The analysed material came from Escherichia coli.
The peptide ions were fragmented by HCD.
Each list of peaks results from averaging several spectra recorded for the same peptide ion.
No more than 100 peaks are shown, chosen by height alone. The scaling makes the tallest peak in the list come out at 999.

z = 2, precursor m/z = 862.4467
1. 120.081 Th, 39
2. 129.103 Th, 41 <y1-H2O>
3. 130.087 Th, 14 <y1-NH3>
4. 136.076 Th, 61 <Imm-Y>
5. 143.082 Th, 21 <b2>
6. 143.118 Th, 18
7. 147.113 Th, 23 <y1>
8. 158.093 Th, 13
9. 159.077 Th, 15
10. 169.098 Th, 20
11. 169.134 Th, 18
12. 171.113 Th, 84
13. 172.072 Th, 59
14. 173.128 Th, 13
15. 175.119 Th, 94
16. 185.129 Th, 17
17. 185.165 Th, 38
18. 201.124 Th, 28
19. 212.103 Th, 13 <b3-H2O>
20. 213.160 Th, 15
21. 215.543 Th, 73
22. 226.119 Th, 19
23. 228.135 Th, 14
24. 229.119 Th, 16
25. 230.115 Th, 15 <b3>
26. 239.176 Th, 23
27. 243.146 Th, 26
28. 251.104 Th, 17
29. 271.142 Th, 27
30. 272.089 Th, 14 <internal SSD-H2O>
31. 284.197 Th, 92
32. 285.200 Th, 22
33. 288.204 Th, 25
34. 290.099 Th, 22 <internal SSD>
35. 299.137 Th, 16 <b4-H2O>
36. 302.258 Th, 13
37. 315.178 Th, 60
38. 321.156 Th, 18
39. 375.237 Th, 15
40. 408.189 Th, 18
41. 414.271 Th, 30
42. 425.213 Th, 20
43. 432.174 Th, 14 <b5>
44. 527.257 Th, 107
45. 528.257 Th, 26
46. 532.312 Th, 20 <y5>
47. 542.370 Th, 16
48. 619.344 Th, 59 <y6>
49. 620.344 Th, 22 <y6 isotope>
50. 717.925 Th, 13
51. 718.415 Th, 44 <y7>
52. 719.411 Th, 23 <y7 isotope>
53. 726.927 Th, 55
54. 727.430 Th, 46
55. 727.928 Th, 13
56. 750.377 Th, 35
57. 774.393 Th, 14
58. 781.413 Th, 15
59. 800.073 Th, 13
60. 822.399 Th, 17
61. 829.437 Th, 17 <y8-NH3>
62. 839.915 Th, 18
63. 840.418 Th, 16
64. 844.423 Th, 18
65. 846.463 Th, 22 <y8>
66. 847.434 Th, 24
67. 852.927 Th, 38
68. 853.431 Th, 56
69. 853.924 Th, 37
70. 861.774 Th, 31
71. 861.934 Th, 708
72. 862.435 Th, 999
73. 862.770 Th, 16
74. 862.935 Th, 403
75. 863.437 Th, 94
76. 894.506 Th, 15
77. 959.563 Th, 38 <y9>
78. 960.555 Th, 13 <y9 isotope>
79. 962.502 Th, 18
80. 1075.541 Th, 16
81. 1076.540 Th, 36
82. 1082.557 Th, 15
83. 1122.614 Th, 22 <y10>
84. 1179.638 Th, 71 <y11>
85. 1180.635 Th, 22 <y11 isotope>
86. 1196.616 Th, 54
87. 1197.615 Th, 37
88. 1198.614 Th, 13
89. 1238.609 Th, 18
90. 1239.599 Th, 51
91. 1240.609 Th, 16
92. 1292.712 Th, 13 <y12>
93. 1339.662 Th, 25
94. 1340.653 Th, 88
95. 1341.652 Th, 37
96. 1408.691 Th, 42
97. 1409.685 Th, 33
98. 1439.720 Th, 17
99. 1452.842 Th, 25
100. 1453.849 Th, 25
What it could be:
1. AASSDLGYLQVSGSQLK 99%
PTMs: none | Theoretical neutral mass: 1722.8788 Da | Backbone bonds with an ion: 11 of 16 | Order taken from the database: S4-D5, G13-L16